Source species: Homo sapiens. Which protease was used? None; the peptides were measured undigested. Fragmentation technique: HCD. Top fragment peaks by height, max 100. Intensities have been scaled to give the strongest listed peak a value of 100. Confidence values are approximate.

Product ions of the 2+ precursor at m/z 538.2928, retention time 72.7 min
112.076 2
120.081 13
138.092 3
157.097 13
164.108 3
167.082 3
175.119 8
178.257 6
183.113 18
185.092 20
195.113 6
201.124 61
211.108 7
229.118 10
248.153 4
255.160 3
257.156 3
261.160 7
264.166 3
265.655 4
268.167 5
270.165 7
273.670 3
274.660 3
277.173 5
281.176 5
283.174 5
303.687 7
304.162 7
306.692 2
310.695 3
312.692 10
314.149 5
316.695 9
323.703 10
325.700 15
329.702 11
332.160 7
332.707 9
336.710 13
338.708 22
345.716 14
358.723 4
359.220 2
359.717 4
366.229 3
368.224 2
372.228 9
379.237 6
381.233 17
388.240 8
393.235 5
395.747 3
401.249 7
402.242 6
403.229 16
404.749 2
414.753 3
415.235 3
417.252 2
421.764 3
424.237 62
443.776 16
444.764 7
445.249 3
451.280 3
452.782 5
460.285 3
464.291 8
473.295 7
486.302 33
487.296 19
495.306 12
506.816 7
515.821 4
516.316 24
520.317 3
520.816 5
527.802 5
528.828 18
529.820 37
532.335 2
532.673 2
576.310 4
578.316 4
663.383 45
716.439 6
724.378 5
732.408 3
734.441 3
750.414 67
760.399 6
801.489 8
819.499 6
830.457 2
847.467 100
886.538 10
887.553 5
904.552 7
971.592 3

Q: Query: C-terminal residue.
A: R = arginine.

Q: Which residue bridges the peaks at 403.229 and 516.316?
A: The gap amounts to 113.087; the matching residue is leucine or isoleucine (L/I) at residue mass 113.084.

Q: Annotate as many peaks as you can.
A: 120.081 imm(F) | 157.097 internal-PS-CO | 167.082 internal-PS-H2O | 175.119 y1 | 185.092 internal-PS | 201.124 a2 | 211.108 b2-H2O | 229.118 b2 | 261.160 internal-FL | 304.162 y2 | 314.149 internal-PSF-H2O | 332.160 internal-PSF | 403.229 y3 | 415.235 y7-H2O^2+ | 424.237 y7^2+ | 516.316 y4 | 663.383 y5 | 732.408 y6-H2O | 750.414 y6 | 847.467 y7

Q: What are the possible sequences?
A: EVPSFLVER (0.99)

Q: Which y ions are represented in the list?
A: y1, y2, y3, y4, y5, y6 and y7.

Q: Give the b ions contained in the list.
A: b2.

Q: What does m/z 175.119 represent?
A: The peak at m/z 175.119 is assigned to y1, which represents the last residue (R), charge 1+.